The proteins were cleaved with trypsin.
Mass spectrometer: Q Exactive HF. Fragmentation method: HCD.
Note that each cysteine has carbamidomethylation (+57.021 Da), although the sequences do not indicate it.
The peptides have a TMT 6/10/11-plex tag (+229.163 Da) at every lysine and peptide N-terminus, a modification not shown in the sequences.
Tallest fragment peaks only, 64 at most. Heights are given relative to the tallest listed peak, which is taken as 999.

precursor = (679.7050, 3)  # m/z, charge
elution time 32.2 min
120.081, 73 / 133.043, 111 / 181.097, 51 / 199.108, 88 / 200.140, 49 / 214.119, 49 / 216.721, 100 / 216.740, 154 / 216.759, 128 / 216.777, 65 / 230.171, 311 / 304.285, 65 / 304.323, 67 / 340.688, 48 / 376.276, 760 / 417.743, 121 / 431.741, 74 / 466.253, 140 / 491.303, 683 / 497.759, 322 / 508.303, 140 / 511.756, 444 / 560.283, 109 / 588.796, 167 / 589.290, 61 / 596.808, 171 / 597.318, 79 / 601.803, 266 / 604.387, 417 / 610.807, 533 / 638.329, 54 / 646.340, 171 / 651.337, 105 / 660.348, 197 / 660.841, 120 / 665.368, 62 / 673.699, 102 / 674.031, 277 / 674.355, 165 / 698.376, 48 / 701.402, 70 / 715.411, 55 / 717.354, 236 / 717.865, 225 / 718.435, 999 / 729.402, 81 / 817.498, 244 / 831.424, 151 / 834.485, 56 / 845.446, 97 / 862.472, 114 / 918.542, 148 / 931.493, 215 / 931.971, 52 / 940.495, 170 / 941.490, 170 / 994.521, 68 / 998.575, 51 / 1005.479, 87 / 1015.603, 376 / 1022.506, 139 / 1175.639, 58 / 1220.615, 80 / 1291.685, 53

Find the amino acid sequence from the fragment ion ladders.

The precursor, m/z 679.7050 with charge state 3+, has neutral mass 2036.093 Da.

Starting from water plus a proton (19.018), the y series reads from the C-terminus:
y1 376.276: +357.258 = K(+229.16)
y2 491.303: +115.027 = D
y3 604.387: +113.084 = L/I
y4 718.435: +114.048 = N
y5 817.498: +99.063 = V
y6 918.542: +101.044 = T
y7 1015.603: +97.061 = P
y8 1175.639: +160.036 = C(+57.02)
The whole peptide (MH+) lies 861.46 above the last y ion, matching unidentified residues

b ladder, read from the N-terminal end, beginning with a proton (1.007):
b? 715.411: +714.404 = unidentified residues
b? 862.472: +147.061 = F
b? 1022.506: +160.034 = C(+57.02)
b? 1220.615: +198.109 = a gap consistent with P + T

Putting the steps together: <714.404>FCPTVNLDK. This is not a full sequence. Leu and Ile weigh the same, so both are written L.

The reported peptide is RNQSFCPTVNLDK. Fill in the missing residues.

Gap 714.404 -> (tmt)-RNQS (714.398)
Whole peptide: calculated 2036.088 Da, measured 2036.093.

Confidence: 0.99
Ion assignments: 376.276 [y1], 491.303 [y2], 604.387 [y3], 718.435 [y4], 817.498 [y5], 918.542 [y6], 1015.603 [y7], 508.303 [y7++], 1175.639 [y8], 715.411 [b4], 862.472 [b5], 431.741 [b5++], 1022.506 [b6], 511.756 [b6++], 560.283 [b7++], 1220.615 [b8], 610.807 [b8++], 660.348 [b9++], 717.354 [b10++], 831.424 [b12++], 701.402 [y4-NH3], 998.575 [y7-NH3], 698.376 [b4-NH3], 845.446 [b5-NH3], 1005.479 [b6-NH3], 601.803 [b8-H2O++], 651.337 [b9-H2O++], 834.485 [a5], 673.699 [prec-H2O+++], 674.031 [prec-NH3+++], 181.097 [internal PT-H2O], 199.108 [internal PT], 214.119 [internal VN], 120.081 [F immonium], 133.043 [C(cam) immonium], 230.171 [tag ion]